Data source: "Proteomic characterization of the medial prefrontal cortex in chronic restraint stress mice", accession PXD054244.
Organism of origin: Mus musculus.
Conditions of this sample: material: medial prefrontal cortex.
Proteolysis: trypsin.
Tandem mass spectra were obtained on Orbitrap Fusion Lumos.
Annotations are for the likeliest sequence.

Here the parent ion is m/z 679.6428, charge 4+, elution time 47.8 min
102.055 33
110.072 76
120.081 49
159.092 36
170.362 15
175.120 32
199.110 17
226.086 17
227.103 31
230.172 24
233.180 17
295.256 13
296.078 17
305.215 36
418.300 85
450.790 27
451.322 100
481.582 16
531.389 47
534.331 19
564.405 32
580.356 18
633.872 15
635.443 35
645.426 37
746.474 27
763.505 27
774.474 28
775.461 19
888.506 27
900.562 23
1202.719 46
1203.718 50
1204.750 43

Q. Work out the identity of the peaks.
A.
451.322	y_1
564.405	y_2
635.443	y_3
763.505	y_4
900.562	y_5
450.790	y_5^2
418.300	b_1
531.389	b_2
645.426	b_3
774.474	b_4
888.506	b_5
746.474	y_4-NH3
199.110	internal PE-CO
227.103	internal PE
102.055	E immonium
110.072	H immonium
120.081	F immonium
305.215	tag ion

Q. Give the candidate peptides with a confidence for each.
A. (+304.21)-ILNENPEENLFVVHQAIK(+304.21), secure